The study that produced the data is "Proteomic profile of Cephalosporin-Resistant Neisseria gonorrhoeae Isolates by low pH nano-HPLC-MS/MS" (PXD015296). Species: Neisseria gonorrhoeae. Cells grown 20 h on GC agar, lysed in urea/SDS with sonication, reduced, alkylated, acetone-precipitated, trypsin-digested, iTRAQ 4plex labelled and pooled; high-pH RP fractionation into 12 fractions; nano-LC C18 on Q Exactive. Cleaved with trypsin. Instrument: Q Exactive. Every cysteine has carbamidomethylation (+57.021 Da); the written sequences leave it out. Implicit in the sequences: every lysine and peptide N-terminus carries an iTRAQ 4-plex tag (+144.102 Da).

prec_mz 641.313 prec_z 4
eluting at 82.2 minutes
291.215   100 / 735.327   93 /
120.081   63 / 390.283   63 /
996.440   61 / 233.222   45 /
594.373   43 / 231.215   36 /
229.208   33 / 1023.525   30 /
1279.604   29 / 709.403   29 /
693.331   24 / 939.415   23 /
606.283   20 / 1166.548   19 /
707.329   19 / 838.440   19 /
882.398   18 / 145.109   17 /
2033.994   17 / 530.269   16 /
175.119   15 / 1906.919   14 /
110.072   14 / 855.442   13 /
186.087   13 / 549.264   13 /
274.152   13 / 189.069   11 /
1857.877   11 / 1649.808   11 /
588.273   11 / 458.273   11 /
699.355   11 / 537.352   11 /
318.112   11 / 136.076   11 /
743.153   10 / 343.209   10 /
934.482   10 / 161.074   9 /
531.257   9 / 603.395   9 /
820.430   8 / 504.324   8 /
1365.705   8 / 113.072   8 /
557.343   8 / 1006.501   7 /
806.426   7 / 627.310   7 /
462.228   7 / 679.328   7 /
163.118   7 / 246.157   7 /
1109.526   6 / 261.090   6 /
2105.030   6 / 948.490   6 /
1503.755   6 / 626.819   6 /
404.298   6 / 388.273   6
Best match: ESTSGEFGGLGMEIGQEDGFVK (99%)
Share of listed intensity explained: 64% | Measured neutral mass: 2561.223 Da | Residues the ladder does not order: S2-T3, M12-I14, G15-Q16
What each peak is: 120.08 immonium F, 145.11 intact tag, 161.07 int(GM-CO), 186.09 int(GQ), 189.07 int(GM), 246.16 a1, 261.09 int(ME), 274.15 b1, 291.22 y1, 318.11 int(GME), 390.28 y2, 462.23 b3, 531.26 b4-H2O, 537.35 y3, 549.26 b4, 588.27 b5-H2O, 594.37 y4, 606.28 b5, 707.33 a6, 709.40 y5, 735.33 b6, 820.43 y6-H2O, 838.44 y6, 882.40 b7, 939.42 b8, 948.49 y7-H2O, 996.44 b9, 1006.50 y8-NH3, 1023.53 y8, 1109.53 b10, 1166.55 b11